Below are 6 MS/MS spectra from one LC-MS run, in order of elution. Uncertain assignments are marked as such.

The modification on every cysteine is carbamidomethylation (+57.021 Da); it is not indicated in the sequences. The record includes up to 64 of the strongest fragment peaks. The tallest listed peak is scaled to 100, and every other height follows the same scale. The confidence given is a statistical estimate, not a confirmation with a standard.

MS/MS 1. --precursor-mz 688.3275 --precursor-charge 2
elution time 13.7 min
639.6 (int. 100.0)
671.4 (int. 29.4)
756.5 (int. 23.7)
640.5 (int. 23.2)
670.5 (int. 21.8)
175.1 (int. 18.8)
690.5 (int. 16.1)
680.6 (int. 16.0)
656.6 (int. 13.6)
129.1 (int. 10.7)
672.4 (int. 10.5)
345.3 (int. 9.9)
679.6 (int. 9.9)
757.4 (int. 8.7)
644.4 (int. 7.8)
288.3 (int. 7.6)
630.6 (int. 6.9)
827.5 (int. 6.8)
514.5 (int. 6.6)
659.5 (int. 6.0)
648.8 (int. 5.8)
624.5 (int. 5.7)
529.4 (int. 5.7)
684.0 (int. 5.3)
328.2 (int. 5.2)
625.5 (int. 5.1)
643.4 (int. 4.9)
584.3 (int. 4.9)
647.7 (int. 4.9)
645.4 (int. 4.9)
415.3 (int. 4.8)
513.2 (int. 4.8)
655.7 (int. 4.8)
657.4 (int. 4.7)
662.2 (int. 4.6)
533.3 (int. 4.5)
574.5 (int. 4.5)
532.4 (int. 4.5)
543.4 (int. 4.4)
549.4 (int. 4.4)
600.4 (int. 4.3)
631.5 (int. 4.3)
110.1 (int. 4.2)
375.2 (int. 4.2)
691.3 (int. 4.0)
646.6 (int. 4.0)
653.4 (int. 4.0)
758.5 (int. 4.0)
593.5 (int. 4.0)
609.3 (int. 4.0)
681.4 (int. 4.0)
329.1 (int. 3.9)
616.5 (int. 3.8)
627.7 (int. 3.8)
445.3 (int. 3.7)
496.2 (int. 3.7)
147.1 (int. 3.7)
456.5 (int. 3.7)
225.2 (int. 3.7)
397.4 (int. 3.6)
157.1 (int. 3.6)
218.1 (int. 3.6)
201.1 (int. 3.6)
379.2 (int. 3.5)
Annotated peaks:
m/z 659.5: y7
m/z 756.5: y8 +P
m/z 827.5: y9 +A
m/z 549.4: b6
m/z 147.1: a2
m/z 218.1: a3
m/z 175.1: b2 or y1
m/z 679.6: parent-18^2
m/z 757.4: y8 13C
Likeliest peptide: SSASSEAPASPGTAR
Chance of being right: 55%

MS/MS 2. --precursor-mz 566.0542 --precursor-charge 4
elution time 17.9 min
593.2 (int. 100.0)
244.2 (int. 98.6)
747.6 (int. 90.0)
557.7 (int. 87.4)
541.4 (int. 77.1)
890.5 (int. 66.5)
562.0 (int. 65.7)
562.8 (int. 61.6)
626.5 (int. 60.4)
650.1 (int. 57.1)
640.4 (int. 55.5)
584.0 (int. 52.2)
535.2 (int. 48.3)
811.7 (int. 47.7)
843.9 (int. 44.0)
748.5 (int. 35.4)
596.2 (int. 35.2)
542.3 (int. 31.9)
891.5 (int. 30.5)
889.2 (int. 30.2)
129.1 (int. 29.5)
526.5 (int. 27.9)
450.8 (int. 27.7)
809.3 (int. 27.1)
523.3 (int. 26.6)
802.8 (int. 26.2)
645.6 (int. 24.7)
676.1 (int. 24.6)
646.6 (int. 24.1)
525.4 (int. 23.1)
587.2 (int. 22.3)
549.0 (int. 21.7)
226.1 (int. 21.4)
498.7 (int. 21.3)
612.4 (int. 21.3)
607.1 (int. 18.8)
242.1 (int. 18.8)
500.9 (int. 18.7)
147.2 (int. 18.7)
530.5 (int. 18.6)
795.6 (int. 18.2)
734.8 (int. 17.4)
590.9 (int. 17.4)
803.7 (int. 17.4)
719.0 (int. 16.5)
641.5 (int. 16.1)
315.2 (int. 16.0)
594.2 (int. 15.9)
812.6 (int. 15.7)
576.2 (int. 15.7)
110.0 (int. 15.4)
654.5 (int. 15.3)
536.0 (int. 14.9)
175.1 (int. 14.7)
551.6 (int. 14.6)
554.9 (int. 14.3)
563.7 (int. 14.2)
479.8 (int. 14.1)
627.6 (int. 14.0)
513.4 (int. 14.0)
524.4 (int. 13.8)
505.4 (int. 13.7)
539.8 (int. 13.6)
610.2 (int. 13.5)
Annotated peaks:
m/z 147.2: y1 +K
m/z 244.2: y2 +P
m/z 315.2: y3 +A
m/z 607.1: y12^2
m/z 450.8: y13^3 +H
m/z 719.0: y14^2 +S
m/z 479.8: y14^3
m/z 747.6: y15^2 +G
m/z 811.7: y16^2 +Q
m/z 541.4: b5
m/z 640.4: b6 +V
m/z 525.4: b10^2
m/z 809.3: b16^2
m/z 889.2: b17^2 +C
m/z 593.2: b17^3
m/z 650.1: b19^3 +VA
m/z 523.3: b5-18
m/z 129.1: a1 or y1-18
m/z 226.1: a2 or y2-18
m/z 562.0: parent-18^4
m/z 110.0: immonium H
m/z 542.3: b5 13C
m/z 641.5: b6 13C
Likeliest peptide: RPVSTVQGSHSRPAGVCVAAPK
Chance of being right: 99%

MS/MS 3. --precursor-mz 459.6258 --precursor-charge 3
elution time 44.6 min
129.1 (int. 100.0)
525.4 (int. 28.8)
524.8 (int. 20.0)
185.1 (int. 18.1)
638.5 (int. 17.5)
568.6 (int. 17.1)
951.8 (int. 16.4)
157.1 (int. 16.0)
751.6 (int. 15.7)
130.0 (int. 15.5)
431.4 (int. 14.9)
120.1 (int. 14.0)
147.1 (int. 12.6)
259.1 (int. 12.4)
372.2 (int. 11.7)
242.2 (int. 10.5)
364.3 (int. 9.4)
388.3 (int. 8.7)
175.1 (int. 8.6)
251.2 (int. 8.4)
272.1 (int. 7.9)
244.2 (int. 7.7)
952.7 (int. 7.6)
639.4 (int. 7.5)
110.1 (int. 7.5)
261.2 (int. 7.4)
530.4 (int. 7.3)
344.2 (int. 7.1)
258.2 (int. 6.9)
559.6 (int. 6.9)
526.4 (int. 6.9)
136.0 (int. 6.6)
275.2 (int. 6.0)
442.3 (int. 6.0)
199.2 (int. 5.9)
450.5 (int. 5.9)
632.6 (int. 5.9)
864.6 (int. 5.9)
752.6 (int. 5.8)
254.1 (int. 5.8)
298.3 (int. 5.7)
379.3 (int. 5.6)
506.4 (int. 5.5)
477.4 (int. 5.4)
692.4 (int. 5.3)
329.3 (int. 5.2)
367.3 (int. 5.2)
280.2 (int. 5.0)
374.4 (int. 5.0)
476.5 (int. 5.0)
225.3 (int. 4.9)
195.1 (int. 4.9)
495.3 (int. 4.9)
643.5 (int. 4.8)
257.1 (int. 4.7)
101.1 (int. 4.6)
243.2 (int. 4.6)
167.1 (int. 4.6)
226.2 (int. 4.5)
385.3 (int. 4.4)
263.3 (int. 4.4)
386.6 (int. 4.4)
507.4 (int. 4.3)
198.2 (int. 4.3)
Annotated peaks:
m/z 147.1: y1 +K
m/z 275.2: y2 +Q
m/z 388.3: y3 +L
m/z 638.5: y5 +LH
m/z 751.6: y6 +L
m/z 251.2: y6^3
m/z 864.6: y7 +L
m/z 951.8: y8 +S
m/z 476.5: y8^2
m/z 524.8: y9^2 +P
m/z 568.6: y10^2 +S
m/z 632.6: y11^2 +K
m/z 242.2: b2 +LK
m/z 329.3: b3 +S
m/z 129.1: y1-18
m/z 258.2: y2-17
m/z 225.3: b2-17
m/z 110.1: immonium H
m/z 639.4: y5 13C
m/z 752.6: y6 13C
m/z 952.7: y8 13C
Likeliest peptide: LKSPSLLLHLQK
Chance of being right: 99%

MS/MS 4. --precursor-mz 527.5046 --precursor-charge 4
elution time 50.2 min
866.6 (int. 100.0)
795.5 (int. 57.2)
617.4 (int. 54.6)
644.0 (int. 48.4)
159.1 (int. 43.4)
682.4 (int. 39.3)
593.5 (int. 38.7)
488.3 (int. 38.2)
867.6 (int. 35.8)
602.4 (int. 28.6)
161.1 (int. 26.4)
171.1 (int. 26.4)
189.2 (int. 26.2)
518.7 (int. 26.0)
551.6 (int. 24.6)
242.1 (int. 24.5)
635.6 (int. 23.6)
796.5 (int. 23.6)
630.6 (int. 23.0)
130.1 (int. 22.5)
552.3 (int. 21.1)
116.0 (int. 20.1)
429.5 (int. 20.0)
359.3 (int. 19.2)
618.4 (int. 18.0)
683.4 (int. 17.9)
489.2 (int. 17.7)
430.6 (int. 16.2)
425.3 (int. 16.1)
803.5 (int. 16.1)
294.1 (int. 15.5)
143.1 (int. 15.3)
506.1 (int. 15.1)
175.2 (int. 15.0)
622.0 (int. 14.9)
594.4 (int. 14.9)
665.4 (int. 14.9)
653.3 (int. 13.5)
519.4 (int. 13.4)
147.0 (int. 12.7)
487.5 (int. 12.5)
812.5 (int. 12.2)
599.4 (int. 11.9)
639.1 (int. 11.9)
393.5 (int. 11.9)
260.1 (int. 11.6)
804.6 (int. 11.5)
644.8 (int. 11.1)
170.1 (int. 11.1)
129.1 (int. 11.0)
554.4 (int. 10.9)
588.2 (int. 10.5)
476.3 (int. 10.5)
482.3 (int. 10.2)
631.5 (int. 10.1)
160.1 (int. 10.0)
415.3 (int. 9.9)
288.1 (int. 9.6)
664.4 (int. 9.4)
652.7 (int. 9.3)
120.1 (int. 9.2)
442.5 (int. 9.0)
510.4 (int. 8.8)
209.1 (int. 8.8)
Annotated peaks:
m/z 175.2: y1 +R
m/z 288.1: y2 +L
m/z 359.3: y3 +A
m/z 488.3: y4 +E
m/z 617.4: y5 +E
m/z 803.5: y6 +W
m/z 209.1: b2 +HA
m/z 487.5: b8^2
m/z 602.4: b10^2 +ET
m/z 593.5: b10-18^2
m/z 644.0: b11-18^2
m/z 159.1: immonium W
m/z 618.4: y5 13C
Likeliest peptide: HAEHRNDLETTWEEALR
Chance of being right: 99%

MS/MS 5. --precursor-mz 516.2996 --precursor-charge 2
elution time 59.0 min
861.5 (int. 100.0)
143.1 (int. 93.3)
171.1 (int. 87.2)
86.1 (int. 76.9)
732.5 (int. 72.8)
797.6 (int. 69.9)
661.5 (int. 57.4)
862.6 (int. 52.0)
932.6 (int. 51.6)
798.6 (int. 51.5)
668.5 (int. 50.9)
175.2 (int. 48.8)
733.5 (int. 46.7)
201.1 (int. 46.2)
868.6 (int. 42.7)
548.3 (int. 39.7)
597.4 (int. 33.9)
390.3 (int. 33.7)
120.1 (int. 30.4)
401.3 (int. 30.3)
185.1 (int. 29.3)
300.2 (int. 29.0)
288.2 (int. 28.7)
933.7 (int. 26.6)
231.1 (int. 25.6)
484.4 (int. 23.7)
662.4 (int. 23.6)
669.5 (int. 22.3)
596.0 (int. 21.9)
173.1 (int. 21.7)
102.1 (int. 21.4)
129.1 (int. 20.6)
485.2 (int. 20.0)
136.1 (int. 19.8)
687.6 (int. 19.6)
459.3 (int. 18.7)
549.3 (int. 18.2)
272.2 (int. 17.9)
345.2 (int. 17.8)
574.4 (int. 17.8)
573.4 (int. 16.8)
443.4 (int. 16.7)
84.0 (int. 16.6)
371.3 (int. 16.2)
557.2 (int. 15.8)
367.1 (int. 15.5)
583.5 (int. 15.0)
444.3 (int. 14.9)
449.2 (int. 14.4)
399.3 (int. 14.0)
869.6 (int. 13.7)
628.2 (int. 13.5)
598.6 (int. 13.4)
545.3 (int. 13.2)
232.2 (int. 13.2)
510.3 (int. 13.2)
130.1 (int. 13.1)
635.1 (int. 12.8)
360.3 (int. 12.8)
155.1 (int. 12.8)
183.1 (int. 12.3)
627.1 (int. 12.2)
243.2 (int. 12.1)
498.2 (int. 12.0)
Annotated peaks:
m/z 175.2: y1 +R
m/z 288.2: y2 +L
m/z 401.3: y3 +L
m/z 548.3: y4 +M[Oxidation]
m/z 661.5: y5 +L
m/z 732.5: y6 +A
m/z 861.5: y7 +E
m/z 932.6: y8 +A
m/z 171.1: b2 +VA
m/z 300.2: b3 +E
m/z 371.3: b4 +A
m/z 484.4: b5 +L
m/z 143.1: a2
m/z 272.2: a3
m/z 86.1: immonium L/I
m/z 549.3: y4 13C
m/z 662.4: y5 13C
m/z 862.6: y7 13C
m/z 933.7: y8 13C
Likeliest peptide: VAEALM[Oxidation]LLR
Chance of being right: 99%

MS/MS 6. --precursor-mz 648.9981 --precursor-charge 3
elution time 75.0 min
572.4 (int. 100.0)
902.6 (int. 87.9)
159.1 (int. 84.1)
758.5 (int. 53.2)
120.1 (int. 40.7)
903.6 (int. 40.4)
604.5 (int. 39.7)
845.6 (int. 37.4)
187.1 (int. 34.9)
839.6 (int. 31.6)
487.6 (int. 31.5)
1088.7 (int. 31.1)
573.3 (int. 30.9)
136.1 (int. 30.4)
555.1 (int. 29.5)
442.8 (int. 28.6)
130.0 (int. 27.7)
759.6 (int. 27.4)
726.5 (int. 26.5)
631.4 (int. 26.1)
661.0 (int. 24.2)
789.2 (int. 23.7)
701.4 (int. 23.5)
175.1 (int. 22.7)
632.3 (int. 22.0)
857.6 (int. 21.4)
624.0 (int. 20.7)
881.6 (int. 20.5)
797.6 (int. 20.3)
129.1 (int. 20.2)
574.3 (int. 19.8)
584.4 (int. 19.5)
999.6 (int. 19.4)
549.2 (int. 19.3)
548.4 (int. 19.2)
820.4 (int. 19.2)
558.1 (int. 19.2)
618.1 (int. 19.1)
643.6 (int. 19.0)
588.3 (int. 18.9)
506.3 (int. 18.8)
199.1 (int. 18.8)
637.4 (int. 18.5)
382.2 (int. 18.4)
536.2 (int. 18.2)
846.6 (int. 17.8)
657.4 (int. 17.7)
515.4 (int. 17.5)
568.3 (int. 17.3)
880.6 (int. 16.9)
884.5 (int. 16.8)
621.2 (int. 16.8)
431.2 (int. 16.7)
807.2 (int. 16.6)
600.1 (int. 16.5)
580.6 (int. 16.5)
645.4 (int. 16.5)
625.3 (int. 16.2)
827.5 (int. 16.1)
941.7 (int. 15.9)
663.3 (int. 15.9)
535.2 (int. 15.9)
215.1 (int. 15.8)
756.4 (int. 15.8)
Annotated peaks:
m/z 175.1: y1 +R
m/z 515.4: y5
m/z 572.4: y6 +G
m/z 701.4: y7 +E
m/z 758.5: y8 +G
m/z 845.6: y9 +S
m/z 902.6: y10 +G
m/z 1088.7: y11 +W
m/z 187.1: b2 +VS
m/z 657.4: b8
m/z 857.6: b10 +SL
m/z 884.5: y10-18
m/z 568.3: b7-18
m/z 726.5: b9-18
m/z 820.4: b19-18^2
m/z 827.5: y9-18 or y18-18^2
m/z 159.1: immonium W
m/z 573.3: y6 13C
m/z 846.6: y9 13C
m/z 903.6: y10 13C
Likeliest peptide: VSSGPSAASLWGSGEGGGILR
Chance of being right: 99%

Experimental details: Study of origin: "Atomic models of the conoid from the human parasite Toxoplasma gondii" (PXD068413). The biological material was derived from Toxoplasma gondii. The enzyme used for digestion was trypsin. Instrument for these spectra: Orbitrap Eclipse. Fragments were measured at unit resolution, so match them within 0.5 m/z.